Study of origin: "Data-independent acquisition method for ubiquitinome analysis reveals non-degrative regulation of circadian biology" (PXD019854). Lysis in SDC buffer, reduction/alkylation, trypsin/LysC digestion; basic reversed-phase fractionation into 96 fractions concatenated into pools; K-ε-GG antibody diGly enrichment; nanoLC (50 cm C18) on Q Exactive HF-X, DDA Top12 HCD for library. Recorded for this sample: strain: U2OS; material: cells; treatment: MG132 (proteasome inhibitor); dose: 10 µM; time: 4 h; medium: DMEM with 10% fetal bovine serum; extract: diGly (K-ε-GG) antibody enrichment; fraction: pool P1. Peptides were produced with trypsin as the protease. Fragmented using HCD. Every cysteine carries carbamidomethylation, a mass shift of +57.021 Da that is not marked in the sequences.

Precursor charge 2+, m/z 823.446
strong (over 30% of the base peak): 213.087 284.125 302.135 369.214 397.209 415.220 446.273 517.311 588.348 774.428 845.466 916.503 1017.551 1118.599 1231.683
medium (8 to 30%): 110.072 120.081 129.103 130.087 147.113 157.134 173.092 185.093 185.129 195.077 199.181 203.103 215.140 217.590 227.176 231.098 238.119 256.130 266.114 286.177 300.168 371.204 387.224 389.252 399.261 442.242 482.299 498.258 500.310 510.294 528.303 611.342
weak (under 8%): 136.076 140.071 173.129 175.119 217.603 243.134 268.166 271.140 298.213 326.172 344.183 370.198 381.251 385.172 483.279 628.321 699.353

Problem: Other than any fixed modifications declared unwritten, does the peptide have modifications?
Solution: Yes. Present: a diglycine remnant of ubiquitin on K14.

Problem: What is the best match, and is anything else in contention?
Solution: ETALLTTAAWAAGK[+114.0429]K
Confidence: 99%

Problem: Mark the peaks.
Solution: 302.14 -> b(3), 284.13 -> b(3)-H2O, 1118.60 -> y(10), 446.27 -> y(3), 517.31 -> y(4), 588.35 -> y(5), 397.21 -> b(4)-H2O, 415.22 -> b(4), 774.43 -> y(6), 845.47 -> y(7), 213.09 -> b(2)-H2O, 1017.55 -> y(9), 1231.68 -> y(11), 916.50 -> y(8), 387.22 -> a(4), 389.25 -> y(2), 286.18 -> TAL internal, 371.20 -> AGK[+114.0429] internal, 231.10 -> b(2), 147.11 -> y(1), 185.13 -> AL internal, 199.18 -> LL-CO internal, 442.24 -> AAGK[+114.0429] internal, 510.29 -> b(5)-H2O, 129.10 -> y(1)-H2O, 227.18 -> LL internal, 611.34 -> b(6)-H2O, 500.31 -> a(5), 300.17 -> GK[+114.0429] internal, 528.30 -> b(5), 215.14 -> LT internal, 203.10 -> a(2), 157.13 -> AL-CO internal, 399.26 -> TALL internal, 130.09 -> y(1)-NH3, 173.09 -> TA internal, 268.17 -> TAL-H2O internal, 298.21 -> ALL internal